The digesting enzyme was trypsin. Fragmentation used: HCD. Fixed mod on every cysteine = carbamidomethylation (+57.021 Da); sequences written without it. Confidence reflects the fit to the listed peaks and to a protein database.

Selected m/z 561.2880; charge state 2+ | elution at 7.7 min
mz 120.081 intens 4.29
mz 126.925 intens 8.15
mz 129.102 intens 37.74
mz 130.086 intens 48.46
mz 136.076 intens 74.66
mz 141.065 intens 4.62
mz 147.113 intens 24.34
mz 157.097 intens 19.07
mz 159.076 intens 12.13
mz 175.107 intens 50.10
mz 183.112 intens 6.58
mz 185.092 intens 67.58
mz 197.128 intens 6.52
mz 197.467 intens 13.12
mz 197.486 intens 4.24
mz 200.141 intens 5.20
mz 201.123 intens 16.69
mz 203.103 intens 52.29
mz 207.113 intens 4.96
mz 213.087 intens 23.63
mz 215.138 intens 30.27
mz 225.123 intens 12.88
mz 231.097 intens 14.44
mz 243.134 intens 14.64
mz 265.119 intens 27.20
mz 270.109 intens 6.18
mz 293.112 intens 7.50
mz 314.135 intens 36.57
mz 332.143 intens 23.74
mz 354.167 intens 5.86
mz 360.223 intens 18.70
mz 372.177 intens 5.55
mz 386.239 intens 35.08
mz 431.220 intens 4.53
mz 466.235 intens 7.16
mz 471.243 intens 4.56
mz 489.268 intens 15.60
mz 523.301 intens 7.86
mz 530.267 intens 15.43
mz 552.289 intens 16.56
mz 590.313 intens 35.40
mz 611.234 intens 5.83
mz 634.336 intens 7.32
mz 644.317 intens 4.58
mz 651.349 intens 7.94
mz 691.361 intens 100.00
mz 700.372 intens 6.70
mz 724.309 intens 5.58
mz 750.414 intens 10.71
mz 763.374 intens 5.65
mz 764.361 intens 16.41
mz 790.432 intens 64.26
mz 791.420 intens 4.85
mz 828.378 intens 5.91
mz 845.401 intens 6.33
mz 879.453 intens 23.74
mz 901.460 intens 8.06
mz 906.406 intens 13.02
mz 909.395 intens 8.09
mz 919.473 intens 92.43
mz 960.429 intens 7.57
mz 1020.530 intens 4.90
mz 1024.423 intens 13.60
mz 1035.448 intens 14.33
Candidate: TTEVTTENVK (very high)
Chemical formula: C46H80N12O20 | Error: +0.2 ppm | Bond coverage: 8 of 9 | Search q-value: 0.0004 | Termini: one end was not made by the enzyme
Fragment ions: y1-H2O = 129.102, y1-NH3 = 130.086, y1 = 147.113, a2 = 175.107, VT-H2O internal = 183.112, b2-H2O = 185.092, VT internal = 201.123, b2 = 203.103, TE-H2O internal = 213.087, TE internal = 231.097, b3-H2O = 314.135, b3 = 332.143, y3 = 360.223, b4 = 431.220, y4 = 489.268, p-H2O 2+ = 552.289, y5 = 590.313, y6 = 691.361, y7 = 790.432, y8-H2O = 901.460, y8 = 919.473, y9 = 1020.530